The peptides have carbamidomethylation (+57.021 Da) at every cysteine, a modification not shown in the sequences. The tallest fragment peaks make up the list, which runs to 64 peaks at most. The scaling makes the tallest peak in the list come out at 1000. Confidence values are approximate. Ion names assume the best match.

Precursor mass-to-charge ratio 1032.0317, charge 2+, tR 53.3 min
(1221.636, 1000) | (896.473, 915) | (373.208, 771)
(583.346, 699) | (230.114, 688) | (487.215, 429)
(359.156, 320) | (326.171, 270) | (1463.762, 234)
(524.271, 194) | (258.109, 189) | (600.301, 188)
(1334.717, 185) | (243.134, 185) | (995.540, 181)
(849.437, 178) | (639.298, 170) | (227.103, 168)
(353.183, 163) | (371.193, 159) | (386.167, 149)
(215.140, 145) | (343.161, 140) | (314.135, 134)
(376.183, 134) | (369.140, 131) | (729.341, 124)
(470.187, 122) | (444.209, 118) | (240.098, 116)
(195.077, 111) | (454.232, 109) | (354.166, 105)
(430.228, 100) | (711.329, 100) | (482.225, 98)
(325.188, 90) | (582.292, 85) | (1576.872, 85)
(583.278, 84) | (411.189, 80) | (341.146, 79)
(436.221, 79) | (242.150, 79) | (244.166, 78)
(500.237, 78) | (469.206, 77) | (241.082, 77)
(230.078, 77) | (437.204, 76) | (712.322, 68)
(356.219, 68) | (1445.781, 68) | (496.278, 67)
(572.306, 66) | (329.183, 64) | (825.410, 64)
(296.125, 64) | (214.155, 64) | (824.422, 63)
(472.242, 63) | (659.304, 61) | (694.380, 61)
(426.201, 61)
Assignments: 214.155 -> int. QI-CO; 215.140 -> int. IE-CO; 227.103 -> int. PE; 230.114 -> b2; 240.098 -> int. QE-H2O; 242.150 -> int. QI; 243.134 -> int. IE; 258.109 -> int. QE; 296.125 -> int. PSE-H2O; 314.135 -> int. PSE; 326.171 -> int. PEV; 341.146 -> b3-H2O; 353.183 -> int. EQI-H2O; 356.219 -> int. IEL; 359.156 -> b3; 371.193 -> int. EQI; 373.208 -> y3; 386.167 -> int. QEQ; 411.189 -> int. PSEP; 469.206 -> b4-H2O; 470.187 -> b4-NH3; 487.215 -> b4; 500.237 -> int. EQIE; 524.271 -> int. PSEPL; 572.306 -> a5; 582.292 -> b5-H2O; 583.278 -> b5-NH3; 583.346 -> y5; 600.301 -> b5; 639.298 -> int. PEVPSE; 694.380 -> y6-H2O; 711.329 -> b6-H2O; 712.322 -> b6-NH3; 729.341 -> b6; 824.422 -> b7-H2O; 896.473 -> y8; 995.540 -> y9; 1221.636 -> y11; 1334.717 -> y12; 1463.762 -> y13
Interpretation: TQEQIELPEVPSEPLPEK
P(correct): 99%
Modified residues: none | Chemical formula: C91H147N21O33 | Theoretical neutral mass: 2062.0470 Da | Precursor mass error: +0.9 ppm | Matched intensity: 80% | Backbone bonds with an ion: 10 of 17 | From protein: Charged multivesicular body protein 6 (CHMP6, Q96FZ7) | Observed mass: 2062.049 Da | Residues whose order the peaks leave open: T1-Q2, P8-E9, P11-E13, P14-L15, P16-K18

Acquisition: Material from Homo sapiens was analysed. The method of fragmentation was HCD.